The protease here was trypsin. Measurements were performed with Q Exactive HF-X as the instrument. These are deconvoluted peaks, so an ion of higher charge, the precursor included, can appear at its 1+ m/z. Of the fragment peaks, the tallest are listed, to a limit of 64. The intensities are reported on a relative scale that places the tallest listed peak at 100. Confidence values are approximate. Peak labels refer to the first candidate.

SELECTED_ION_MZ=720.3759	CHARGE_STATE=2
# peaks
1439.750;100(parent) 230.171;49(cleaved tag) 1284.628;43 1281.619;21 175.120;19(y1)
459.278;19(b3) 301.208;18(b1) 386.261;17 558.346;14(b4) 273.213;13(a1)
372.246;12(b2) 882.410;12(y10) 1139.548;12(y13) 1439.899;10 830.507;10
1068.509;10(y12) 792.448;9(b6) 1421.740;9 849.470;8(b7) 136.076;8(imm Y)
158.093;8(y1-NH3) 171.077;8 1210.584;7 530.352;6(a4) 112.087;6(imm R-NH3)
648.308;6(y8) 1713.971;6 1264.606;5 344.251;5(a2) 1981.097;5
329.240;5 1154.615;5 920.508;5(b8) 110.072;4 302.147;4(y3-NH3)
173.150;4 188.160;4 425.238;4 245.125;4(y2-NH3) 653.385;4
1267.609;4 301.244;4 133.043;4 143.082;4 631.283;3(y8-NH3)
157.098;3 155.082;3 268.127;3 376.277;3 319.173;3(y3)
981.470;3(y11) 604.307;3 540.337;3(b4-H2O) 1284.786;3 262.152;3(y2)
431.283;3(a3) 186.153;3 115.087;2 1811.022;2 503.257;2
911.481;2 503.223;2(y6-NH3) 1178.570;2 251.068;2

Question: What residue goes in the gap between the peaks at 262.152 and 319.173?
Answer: The spacing of 57.021 matches glycine (G), whose residue mass is 57.021.

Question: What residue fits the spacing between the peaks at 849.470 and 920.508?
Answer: The gap equals 71.038 and corresponds to alanine (A), which has a residue mass of 71.037.

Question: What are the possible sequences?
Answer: [+229.1629]-AASVYAGAGGSGSR
Match confidence: 0.99

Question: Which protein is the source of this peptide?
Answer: Keratin, type I cytoskeletal 18 (KRT18, P05783), residues 32 to 45.

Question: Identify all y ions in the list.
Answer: y1, y2, y3, y8, y10, y11, y12 and y13.

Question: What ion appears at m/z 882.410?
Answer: m/z 882.410 is assigned as y10, that is, the last 10 residues (YAGAGGSGSR), charge 1+.